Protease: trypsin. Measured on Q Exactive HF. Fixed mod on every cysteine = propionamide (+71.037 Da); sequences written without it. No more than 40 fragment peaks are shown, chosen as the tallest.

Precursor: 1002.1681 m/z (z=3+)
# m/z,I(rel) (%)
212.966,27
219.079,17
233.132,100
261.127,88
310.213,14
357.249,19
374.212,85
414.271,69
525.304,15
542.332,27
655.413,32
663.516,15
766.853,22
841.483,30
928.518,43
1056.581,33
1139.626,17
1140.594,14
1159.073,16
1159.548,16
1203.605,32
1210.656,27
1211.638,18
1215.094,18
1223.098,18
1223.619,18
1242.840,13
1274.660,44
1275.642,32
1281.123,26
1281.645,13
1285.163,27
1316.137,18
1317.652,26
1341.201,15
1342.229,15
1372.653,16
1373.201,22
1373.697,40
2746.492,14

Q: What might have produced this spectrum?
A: M[Oxidation]LLADQGQSWKEEVVAM[Oxidation]QSWLQGPLK (0.99)

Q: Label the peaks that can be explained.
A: int. AM[Oxidation] at 219.079; a2 at 233.132; b2 at 261.127; b3-CH4SO at 310.213; y3 at 357.249; b3 at 374.212; y4 at 414.271; y5-NH3 at 525.304; y5 at 542.332; y6 at 655.413; b13(2+) at 766.853; y7 at 841.483; y8 at 928.518; y9 at 1056.581; y10-CH4SO at 1139.626; y20(2+) at 1159.073; y10 at 1203.605; y11-CH4SO at 1210.656; y21(2+) at 1223.098; y11 at 1274.660; y23(2+) at 1316.137

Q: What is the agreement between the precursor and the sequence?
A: Error in ppm: -0.3 (calculated m/z 1002.1684).

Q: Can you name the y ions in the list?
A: y3, y4, y5, y6, y7, y8, y9, y10, y11, y20, y21 and y23.